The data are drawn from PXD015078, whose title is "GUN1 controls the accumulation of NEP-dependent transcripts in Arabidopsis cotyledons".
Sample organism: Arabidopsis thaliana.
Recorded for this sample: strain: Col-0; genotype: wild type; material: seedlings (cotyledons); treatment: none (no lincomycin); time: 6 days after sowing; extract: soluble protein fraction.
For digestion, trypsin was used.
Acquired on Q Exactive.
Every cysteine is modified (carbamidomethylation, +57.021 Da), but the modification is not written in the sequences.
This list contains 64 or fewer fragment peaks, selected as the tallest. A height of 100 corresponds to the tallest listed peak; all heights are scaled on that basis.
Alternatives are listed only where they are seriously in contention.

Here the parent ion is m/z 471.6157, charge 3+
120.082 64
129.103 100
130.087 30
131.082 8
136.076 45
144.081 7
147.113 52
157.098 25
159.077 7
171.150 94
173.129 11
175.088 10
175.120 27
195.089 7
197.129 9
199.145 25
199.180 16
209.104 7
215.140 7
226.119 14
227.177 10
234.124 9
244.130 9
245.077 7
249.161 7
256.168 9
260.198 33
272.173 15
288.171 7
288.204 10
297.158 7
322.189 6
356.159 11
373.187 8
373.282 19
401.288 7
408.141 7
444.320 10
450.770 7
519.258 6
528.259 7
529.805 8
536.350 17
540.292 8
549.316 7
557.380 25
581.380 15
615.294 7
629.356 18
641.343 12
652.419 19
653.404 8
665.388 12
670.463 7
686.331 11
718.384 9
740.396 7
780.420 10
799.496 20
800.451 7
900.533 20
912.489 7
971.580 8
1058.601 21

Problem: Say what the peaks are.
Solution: y1 (147.113); y2 (260.198); y3 (373.282); y4 (444.320); y5 (581.380); y6 (652.419); y8 (900.533); y8 2+ (450.770); y9 (971.580); y10 (1058.601); y10 2+ (529.805); b2 (199.145); b3 (256.168); y1-H2O (129.103); y1-NH3 (130.087); a2 (171.150); SA-CO internal (131.082); VG internal (157.098); SA internal (159.077); LI-CO internal (199.180); AH internal (209.104); GVS-H2O internal (226.119); LI internal (227.177); GVS internal (244.130); HAL internal (322.189); Imm-F (120.082)

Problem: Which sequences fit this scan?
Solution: VVGVSATFAHALIK
How sure: 99%
Other candidates: none close

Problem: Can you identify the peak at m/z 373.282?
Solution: Peak at m/z 373.282, assigned y3: the last 3 residues (LIK), charge 1+.

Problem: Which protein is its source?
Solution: Uncharacterized protein (AXX17_At1g42790, A0A178WMH5), residues 208 to 221 (shared; other genes: 2).

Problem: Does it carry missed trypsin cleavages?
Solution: It has none.